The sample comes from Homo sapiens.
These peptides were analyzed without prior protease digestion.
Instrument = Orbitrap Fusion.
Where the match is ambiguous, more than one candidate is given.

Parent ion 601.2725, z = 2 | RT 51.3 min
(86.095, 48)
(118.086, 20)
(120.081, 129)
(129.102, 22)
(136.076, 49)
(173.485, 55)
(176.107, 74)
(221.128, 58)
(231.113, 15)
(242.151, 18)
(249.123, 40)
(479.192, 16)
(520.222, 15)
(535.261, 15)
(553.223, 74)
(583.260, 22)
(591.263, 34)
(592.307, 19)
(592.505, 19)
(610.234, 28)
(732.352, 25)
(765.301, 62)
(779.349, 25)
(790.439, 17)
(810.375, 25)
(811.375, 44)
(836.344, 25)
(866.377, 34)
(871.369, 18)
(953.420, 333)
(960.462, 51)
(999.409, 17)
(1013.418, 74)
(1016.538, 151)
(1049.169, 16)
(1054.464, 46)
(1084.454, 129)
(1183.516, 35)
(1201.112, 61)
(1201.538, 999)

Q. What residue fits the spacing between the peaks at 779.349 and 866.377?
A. Here the gap is 87.028, a match for serine (S) with its residue mass of 87.032.

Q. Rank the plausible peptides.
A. FTSSMRGMDAV, probability 0.99

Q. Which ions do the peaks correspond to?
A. 1201.538 (precursor), 953.420 (y9), 120.081 (imm(F)), 1084.454 (b10), 1013.418 (b9), 221.128 (a2), 1054.464 (y10), 249.123 (b2), 866.377 (y8), 779.349 (y7), 118.086 (y1), 231.113 (b2-H2O)

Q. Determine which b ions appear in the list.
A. b2, b9 and b10.